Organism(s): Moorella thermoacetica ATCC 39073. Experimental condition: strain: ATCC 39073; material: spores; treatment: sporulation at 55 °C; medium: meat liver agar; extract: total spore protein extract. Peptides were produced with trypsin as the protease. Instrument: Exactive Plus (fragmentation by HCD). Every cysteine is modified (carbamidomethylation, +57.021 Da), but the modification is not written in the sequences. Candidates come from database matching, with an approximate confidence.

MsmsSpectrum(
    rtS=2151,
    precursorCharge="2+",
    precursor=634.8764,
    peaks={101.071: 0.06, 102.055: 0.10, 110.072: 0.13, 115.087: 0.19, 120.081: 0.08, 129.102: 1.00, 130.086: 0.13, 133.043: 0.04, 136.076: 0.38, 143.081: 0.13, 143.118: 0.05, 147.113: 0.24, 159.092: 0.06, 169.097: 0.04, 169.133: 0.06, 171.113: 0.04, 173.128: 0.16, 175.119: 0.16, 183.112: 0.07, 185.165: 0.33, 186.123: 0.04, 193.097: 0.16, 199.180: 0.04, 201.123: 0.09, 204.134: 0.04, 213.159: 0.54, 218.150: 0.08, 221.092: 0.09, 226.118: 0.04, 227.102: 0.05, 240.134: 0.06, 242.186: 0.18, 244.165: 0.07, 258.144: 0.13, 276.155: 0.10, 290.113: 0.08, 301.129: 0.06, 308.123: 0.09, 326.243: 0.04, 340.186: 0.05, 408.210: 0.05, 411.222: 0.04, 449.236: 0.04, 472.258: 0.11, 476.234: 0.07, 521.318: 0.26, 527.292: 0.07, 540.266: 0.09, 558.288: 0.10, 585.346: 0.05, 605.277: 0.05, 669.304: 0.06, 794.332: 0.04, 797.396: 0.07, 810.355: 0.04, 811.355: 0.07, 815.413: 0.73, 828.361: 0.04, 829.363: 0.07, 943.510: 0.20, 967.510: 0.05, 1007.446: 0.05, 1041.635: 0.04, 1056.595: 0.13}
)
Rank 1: VLIKPLEAEEK (prob. 0.99)
PTMs: none | Precursor error: -0.4 ppm | Intensity explained: 54%
Assignments:
  102.055 imm. E
  129.102 y(1)-H2O
  130.086 y(1)-NH3
  147.113 y(1)
  185.165 a(2)
  213.159 b(2)
  258.144 y(2)-H2O
  276.155 y(2)
  326.243 b(3)
  340.186 internal PLE
  408.210 y(7)^2
  411.222 internal PLEA
  472.258 y(8)^2
  476.234 y(4)
  540.266 internal PLEAE
  585.346 y(10)^2
  605.277 y(5)
  669.304 internal PLEAEE
  797.396 y(7)-H2O
  815.413 y(7)
  943.510 y(8)
  1056.595 y(9)